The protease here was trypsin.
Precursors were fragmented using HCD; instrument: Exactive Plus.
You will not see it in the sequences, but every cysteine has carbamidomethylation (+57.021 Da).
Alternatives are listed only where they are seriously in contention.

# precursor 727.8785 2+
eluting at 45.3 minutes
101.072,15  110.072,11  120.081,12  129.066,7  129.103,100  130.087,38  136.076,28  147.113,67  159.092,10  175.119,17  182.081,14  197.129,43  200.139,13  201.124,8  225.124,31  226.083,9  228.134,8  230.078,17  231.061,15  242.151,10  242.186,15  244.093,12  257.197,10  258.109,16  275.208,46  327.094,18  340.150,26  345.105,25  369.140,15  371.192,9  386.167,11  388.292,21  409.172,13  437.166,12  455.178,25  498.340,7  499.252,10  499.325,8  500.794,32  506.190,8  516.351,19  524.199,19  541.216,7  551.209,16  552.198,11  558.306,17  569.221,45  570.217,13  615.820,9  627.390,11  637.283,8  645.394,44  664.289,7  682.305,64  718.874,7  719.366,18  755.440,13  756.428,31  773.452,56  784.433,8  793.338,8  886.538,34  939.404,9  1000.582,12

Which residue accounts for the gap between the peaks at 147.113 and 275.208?
Gap: 128.095 | Match: lysine (K) | Residue mass: 128.095

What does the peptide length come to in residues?
Length: 12 residues.

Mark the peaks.
y(1) +K	147.113
y(2) +K	275.208
y(3) +L	388.292
y(4) +Q	516.351
y(5) +E	645.394
y(6) +Q	773.452
y(7) +L	886.538
y(8) +N	1000.582
y(8)^2+	500.794
y(9)^2+ +D	558.306
y(10)^2+ +D	615.820
b(2) +[Gln->pyro-Glu]-QL	225.124
b(3) +D	340.150
b(4) +D	455.178
b(5) +N	569.221
b(6) +L	682.305
b(8) +QE	939.404
y(1)-18	129.103
y(1)-17	130.087
y(2)-18	257.197
y(4)-18	498.340
y(4)-17	499.325
y(6)-18	755.440
y(6)-17	756.428
b(4)-18	437.166
b(5)-18	551.209
b(5)-17	552.198
b(6)-18	664.289
b(7)-17	793.338
a(2)	197.129
prec-18^2+	718.874
prec-17^2+	719.366
int NL-28	200.139
int NL	228.134
int DN	230.078
int DD	231.061
int LQ	242.151
int LK	242.186
int QE	258.109
int DDN	345.105
int LQE	371.192
int QEQ	386.167
int LQEQ	499.252
Imm-Q	101.072

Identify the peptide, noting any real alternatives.
1. [Gln->pyro-Glu]-QLDDNLQEQLKK (99%)